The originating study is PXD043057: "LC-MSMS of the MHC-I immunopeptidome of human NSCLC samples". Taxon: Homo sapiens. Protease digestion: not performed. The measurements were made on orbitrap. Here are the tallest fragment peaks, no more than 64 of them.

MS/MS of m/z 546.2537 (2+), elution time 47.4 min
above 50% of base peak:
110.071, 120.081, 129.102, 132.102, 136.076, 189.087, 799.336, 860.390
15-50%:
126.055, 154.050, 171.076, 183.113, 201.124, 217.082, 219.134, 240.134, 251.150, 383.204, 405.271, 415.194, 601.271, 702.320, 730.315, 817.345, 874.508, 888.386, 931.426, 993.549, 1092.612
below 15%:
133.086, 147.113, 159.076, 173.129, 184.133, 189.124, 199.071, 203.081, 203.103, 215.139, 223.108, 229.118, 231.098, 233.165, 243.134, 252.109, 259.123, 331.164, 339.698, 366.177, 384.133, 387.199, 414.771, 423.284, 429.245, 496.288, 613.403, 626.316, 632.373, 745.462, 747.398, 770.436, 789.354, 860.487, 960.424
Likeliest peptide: SEESYLHNL, 95%
Mods: none
Monoisotopic mass: 1090.4931 Da
Error: -0.2 ppm
Explained intensity: 28%
Bonds covered: 4 of 8
Source protein: Tensin-3 (TNS3, Q68CZ2)
Residues: 26-34
Organism: Homo sapiens
Precursor neutral mass: 1090.493 Da
Order not fixed by the main ion series: S1-E2, E3-Y5, H7-N8
Peaks accounted for: 110.071 [immonium H]; 132.102 [y1]; 136.076 [immonium Y]; 189.087 [a2]; 199.071 [b2-H2O]; 217.082 [b2]; 229.118 [y2-NH3]; 240.134 [y4-NH3^2]; 366.177 [y3-NH3]; 383.204 [y3]; 496.288 [y4]
Looks chimeric with: REEWESAAL/2 at m/z 545.76, with 415.194 [b3]; 601.271 [b4]; 730.315 [b5]; 817.345 [b6]; 888.386 [b7]